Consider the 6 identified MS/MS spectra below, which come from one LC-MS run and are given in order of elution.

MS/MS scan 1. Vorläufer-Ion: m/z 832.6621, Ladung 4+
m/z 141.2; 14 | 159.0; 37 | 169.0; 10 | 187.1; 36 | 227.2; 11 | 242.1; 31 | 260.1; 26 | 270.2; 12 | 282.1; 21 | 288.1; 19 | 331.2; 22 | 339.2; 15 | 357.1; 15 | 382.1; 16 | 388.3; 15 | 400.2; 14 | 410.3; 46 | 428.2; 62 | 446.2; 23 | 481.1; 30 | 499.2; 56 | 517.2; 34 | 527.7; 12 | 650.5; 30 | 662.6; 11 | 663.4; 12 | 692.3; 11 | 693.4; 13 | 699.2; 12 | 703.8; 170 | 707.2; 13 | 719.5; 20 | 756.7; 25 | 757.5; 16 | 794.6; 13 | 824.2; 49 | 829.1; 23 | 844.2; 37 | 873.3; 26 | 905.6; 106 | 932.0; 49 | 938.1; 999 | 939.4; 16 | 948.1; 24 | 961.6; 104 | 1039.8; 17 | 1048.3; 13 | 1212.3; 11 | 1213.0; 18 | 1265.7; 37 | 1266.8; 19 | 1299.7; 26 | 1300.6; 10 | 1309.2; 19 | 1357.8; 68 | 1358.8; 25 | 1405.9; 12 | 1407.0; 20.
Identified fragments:
mz,ion
938.1,y27+++
703.8,b21-NH3+++ or b21-H2O+++
905.6,y26+++
961.6,y28+++
1357.8,y26++
428.2,b5-H2O
499.2,b6-H2O
159.0,a2
1265.7,y24++
844.2,y24+++
517.2,b6
650.5,y13++
1299.7,y13
873.3,y25+++
260.1,a3
948.1,y18++
446.2,b5
1300.6,y13 13C
Putative peptide: SVTSAAPPSPATTHQHSLEEPSNGIRESAPSGK (90%)

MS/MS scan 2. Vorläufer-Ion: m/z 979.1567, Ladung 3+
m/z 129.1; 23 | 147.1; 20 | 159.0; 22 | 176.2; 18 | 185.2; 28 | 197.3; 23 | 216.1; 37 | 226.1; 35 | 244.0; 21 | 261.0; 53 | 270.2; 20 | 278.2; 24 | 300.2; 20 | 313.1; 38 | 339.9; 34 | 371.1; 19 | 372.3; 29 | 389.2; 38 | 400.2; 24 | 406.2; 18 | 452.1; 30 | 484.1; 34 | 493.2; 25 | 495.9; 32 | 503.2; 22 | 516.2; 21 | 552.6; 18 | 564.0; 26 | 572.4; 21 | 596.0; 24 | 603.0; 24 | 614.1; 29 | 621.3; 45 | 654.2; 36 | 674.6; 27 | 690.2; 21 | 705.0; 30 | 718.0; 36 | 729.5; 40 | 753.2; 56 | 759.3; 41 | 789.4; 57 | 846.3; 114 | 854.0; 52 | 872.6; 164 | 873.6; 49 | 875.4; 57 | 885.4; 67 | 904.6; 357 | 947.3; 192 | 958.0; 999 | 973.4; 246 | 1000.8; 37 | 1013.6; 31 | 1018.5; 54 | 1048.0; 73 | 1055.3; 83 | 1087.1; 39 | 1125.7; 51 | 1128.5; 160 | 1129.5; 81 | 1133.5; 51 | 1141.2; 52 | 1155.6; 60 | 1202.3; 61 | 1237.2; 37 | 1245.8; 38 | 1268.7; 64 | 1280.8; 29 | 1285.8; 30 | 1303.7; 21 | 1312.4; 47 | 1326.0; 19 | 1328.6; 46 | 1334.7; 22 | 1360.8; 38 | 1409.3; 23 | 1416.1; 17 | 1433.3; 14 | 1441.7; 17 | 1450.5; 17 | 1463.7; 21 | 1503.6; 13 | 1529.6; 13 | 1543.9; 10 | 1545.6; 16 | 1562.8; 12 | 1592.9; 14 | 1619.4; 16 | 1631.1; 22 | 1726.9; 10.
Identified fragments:
mz,ion
904.6,y14++
973.4,precursor-H2O+++
1128.5,b10
846.3,y20+++
1129.5,b10 13C
1268.7,y20++
1155.6,y18++
1018.5,y16++
1312.4,y21++
1087.1,y17++
313.1,b3
718.0,y11++
1013.6,b9
185.2,b2
596.0,y9++
400.2,b4
516.2,y4
Putative peptide: ALQSPEHHIDPIYEDRVYQKPPM[Oxidation]R (99%)

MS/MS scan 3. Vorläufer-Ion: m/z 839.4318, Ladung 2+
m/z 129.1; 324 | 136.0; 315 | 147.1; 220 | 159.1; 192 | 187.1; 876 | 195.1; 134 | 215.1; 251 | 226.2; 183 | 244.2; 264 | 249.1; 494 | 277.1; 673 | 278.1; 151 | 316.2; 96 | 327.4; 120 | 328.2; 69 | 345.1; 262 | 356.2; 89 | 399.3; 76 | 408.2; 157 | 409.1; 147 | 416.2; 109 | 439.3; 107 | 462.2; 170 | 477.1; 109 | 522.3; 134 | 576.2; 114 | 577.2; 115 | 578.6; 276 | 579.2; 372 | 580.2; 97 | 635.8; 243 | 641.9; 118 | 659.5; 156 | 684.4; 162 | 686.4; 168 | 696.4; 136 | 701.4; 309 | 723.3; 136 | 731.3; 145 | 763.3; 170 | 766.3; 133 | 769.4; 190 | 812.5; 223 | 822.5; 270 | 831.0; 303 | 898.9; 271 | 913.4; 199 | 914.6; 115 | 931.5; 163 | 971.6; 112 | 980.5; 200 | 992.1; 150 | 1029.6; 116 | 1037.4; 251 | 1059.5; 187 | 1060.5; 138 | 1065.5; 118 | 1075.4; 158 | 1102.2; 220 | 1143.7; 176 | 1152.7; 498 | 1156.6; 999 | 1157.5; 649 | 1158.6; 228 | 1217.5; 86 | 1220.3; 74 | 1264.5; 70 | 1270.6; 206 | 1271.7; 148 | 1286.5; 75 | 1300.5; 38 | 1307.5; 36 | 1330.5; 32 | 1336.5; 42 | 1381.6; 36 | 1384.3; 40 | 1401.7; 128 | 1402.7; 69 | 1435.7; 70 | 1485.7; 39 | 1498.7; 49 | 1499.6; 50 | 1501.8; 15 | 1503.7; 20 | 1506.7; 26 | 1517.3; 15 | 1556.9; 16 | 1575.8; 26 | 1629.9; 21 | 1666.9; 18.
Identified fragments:
mz,ion
1156.6,y11
277.1,b2
1157.5,y11 13C
249.1,a2
579.2,y11++
129.1,y1-H2O
136.0,Imm-Y
701.4,y13++
244.2,y2
345.1,y3
635.8,y12++
147.1,y1
1270.6,y12
1059.5,y10
931.5,y8
1075.4,b10-NH3
408.2,b3
1271.7,y12 13C
1060.5,y10 13C
522.3,b4
766.3,b14++
1401.7,y13
1402.7,y13 13C
1503.7,a14
Putative peptide: LYMNPGAESELKTPK (99%)

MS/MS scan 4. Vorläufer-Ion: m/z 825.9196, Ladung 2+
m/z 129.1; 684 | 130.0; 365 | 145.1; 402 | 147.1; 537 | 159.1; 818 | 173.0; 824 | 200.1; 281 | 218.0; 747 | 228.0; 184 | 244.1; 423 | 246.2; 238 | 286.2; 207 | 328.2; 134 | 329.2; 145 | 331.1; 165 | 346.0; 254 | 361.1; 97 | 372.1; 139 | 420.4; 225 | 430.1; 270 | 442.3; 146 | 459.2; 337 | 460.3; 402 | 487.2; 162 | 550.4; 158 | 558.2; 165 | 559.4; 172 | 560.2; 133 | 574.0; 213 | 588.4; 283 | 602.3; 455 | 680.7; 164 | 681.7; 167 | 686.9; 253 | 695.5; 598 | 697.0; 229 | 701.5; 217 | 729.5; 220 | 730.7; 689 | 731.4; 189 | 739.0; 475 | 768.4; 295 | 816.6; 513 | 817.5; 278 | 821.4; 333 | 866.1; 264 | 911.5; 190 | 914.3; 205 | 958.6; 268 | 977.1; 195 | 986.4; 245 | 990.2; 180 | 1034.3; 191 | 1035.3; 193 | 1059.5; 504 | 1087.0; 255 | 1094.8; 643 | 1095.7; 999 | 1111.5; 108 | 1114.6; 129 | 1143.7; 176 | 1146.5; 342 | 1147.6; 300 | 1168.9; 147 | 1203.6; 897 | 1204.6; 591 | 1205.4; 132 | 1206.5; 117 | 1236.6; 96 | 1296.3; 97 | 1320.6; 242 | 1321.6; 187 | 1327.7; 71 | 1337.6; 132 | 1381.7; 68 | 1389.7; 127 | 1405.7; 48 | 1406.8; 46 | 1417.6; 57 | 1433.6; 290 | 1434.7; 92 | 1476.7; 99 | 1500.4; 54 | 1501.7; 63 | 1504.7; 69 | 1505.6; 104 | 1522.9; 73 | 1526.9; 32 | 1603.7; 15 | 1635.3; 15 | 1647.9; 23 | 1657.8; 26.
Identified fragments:
mz,ion
1203.6,y11
159.1,Imm-W
218.0,y2
129.1,y1-H2O
695.5,y12++
1204.6,y11 13C
147.1,y1
816.6,precursor-H2O++
1059.5,y9
739.0,y13++
602.3,y11++
244.1,b3-H2O
460.3,y4
1146.5,y10
1147.6,y10 13C
1433.6,b13
588.4,y5
200.1,y2-H2O
430.1,b4-H2O
958.6,y8
1320.6,b12
701.5,y6
574.0,y10++
1321.6,b12 13C
331.1,y3
487.2,b5-H2O
1389.7,y12
1476.7,y13
1434.7,b13 13C
1504.7,b14
1405.7,a13
Putative peptide: SSSWGSTEQLKEIAK (99%)

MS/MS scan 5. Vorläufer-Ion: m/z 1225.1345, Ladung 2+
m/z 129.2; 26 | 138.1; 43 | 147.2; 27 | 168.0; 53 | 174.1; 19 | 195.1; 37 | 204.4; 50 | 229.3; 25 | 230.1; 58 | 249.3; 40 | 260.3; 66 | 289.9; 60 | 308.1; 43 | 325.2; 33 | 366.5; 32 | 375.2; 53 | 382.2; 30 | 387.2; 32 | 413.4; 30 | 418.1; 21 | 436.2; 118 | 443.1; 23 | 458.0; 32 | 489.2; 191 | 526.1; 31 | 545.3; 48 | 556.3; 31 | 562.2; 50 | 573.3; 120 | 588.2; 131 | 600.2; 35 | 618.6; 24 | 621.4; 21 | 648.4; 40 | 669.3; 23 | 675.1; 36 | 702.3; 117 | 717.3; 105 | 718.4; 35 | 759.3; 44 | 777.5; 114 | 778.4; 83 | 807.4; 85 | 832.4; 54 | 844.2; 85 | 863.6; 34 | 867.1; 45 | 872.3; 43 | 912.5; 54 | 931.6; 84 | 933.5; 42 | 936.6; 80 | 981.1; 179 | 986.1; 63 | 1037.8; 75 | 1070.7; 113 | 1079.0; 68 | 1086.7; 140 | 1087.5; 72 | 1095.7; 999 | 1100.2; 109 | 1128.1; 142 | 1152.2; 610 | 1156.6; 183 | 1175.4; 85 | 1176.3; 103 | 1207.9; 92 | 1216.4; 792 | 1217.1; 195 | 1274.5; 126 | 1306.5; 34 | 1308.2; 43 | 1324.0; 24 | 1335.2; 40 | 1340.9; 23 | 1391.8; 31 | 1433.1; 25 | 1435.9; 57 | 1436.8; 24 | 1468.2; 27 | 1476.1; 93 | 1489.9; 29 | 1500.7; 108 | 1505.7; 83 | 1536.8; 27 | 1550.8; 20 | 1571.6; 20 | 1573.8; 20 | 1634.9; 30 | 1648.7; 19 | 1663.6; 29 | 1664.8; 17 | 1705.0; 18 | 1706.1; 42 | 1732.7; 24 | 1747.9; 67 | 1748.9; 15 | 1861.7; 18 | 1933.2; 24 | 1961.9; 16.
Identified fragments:
mz,ion
1095.7,b20++
1216.4,precursor-H2O++
1152.2,b21++
1217.1,precursor-NH3++
489.2,y4
1156.6,y21++
981.1,b18++
1128.1,y20++
588.2,y5
1274.5,y12 or b11
573.3,b5
436.2,b4
702.3,b6
717.3,y6
844.2,a8
1175.4,y11 or b10
931.6,b17++
1505.7,b14
1747.9,y16
260.3,y2
289.9,b3-H2O
375.2,y3
545.3,a5
759.3,b7
308.1,b3
872.3,b8
195.1,b2
718.4,y6 13C
556.3,b5-NH3
147.2,y1
1732.7,b16
418.1,b4-H2O
1861.7,b17
1748.9,y16 13C
Putative peptide: HGLQHEGIFRVSGSQVEVNDIK (99%)

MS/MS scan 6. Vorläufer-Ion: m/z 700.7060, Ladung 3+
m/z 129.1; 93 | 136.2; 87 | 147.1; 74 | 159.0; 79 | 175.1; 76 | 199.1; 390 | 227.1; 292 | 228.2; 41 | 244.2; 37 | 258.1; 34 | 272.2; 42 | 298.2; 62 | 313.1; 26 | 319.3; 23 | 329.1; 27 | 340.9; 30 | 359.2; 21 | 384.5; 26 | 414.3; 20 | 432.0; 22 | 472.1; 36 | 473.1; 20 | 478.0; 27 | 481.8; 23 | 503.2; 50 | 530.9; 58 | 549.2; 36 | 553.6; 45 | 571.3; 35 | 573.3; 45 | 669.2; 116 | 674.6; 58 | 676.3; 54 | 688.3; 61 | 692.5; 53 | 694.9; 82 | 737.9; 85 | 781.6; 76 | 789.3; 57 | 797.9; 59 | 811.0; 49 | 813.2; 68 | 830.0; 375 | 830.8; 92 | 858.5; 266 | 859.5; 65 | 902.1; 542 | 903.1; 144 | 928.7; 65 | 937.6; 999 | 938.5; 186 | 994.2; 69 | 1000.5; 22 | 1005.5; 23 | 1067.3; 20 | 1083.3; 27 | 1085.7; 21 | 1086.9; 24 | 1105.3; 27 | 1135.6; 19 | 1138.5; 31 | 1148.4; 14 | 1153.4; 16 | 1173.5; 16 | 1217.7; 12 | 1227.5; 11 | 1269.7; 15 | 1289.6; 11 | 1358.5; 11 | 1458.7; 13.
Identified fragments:
mz,ion
937.6,y20++
902.1,y19++
199.1,a2
830.0,y17++
227.1,b2
858.5,y18++
669.2,a8
737.9,y15++
694.9,precursor-H2O+++
175.1,y1
781.6,y16++
994.2,y21++
298.2,b3
272.2,y2
472.1,y4
1138.5,b13-NH3
359.2,y3
414.3,a5
1458.7,b16
1289.6,y12
Putative peptide: LLASGPSAGGSRTDTSGLLSPR (99%)

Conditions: Taxonomy: Mus musculus. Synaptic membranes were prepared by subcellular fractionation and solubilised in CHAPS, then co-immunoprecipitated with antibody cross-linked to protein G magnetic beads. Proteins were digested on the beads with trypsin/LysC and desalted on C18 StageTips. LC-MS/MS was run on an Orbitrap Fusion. Experimental condition: strain: Swiss; material: brain synaptic membrane fraction; time: postnatal day 15; extract: co-immunoprecipitation, on-bead tryptic digest. Digestion: trypsin. Instrument: Orbitrap Fusion, HCD. Fragments were measured at unit resolution, so match them within 0.5 m/z.